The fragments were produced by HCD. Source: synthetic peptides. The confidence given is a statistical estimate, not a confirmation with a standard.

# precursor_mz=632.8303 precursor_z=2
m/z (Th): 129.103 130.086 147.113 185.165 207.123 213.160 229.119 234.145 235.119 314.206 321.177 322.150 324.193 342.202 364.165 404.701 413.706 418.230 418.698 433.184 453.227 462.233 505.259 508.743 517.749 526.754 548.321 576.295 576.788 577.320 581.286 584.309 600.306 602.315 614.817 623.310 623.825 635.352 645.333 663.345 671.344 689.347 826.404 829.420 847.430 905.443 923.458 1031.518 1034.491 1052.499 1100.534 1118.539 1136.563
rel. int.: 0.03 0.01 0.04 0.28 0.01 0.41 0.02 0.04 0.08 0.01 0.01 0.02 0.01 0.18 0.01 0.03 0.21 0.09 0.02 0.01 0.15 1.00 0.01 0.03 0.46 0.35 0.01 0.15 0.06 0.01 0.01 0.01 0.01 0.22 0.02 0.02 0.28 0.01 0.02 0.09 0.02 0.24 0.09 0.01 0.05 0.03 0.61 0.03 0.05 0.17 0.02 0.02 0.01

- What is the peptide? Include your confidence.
  1. LVEPHSPSPSSK | secure, 99%

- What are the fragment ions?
  y1-H2O 129.10 | y1-NH3 130.09 | y1 147.11 | a2 185.17 | internal-PH-CO 207.12 | b2 213.16 | internal-VE 229.12 | y2 234.15 | internal-PH 235.12 | a3 314.21 | y3 321.18 | internal-PHS 322.15 | b3-H2O 324.19 | b3 342.20 | internal-EPH 364.17 | y8-H2O(2+) 404.70 | y8(2+) 413.71 | y4 418.23 | y9-H2O(2+) 453.23 | y9(2+) 462.23 | y5 505.26 | y10-H2O(2+) 517.75 | y10(2+) 526.75 | y6-H2O 584.31 | y6 602.32 | precursor-H2O(2+) 623.83 | a6 635.35 | b6-H2O 645.33 | b6 663.35 | y7 689.35 | y8 826.40 | b8-H2O 829.42 | b8 847.43 | y9-H2O 905.44 | y9 923.46 | b10 1031.52 | y10-H2O 1034.49 | y10 1052.50 | b11-H2O 1100.53 | b11 1118.54

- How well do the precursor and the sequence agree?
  +0.1 ppm, based on a calculated m/z of 632.8302.

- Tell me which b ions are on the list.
  b2, b3, b6, b8, b10 and b11.

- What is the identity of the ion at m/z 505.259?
  That peak, m/z 505.259, is y5: the last 5 residues (SPSSK), charge 1+.

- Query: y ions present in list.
  y1, y2, y3, y4, y5, y6, y7, y8, y9 and y10.